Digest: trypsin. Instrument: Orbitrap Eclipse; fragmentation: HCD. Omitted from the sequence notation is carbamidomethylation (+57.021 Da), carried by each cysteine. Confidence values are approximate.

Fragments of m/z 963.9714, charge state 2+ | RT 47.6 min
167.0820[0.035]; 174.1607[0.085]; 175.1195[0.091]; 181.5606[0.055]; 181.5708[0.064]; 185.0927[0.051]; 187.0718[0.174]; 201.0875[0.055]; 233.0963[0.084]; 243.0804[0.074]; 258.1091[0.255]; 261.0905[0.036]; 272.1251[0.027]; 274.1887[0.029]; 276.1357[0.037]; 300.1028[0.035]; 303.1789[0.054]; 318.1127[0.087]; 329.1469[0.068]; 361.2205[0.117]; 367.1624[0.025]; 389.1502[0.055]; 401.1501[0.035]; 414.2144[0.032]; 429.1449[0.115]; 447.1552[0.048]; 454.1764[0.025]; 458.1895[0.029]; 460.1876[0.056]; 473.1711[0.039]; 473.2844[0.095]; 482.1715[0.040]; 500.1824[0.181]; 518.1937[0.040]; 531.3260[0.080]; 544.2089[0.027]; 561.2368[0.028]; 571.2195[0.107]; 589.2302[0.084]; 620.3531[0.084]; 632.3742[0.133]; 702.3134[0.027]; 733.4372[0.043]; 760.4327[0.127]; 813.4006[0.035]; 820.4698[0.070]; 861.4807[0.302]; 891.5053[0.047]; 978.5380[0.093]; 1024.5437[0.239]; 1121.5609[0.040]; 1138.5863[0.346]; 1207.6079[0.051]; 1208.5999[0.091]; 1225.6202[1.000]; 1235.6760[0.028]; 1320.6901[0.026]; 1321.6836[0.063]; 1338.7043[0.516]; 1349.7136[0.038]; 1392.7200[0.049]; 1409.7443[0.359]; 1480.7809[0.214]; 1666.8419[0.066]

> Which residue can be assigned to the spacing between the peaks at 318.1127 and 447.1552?
Gap: 129.0425 | Match: glutamate (E) | Residue mass: 129.0426

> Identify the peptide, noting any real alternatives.
EMGEAALSNYTQTK(ac)SVR
Reliability: near certain, 99%

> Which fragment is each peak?
175.1195  y1
187.0718  int(GE)
201.0875  int(EA)
233.0963  a2
243.0804  b2-H2O
258.1091  int(GEA)
261.0905  b2
272.1251  int(EAA)
274.1887  y2
300.1028  b3-H2O
318.1127  b3
329.1469  int(GEAA)
361.2205  y3
389.1502  int(MGEA)
429.1449  b4-H2O
447.1552  b4
500.1824  b5-H2O
518.1937  b5
531.3260  y4
561.2368  a6
571.2195  b6-H2O
589.2302  b6
632.3742  y5
702.3134  b7
760.4327  y6
861.4807  y7
1024.5437  y8
1121.5609  y9-NH3
1138.5863  y9
1207.6079  y10-H2O
1208.5999  y10-NH3
1225.6202  y10
1320.6901  y11-H2O
1321.6836  y11-NH3
1338.7043  y11
1392.7200  y12-NH3
1409.7443  y12
1480.7809  y13
1666.8419  y15

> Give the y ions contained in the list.
y1, y2, y3, y4, y5, y6, y7, y8, y9, y10, y11, y12, y13 and y15.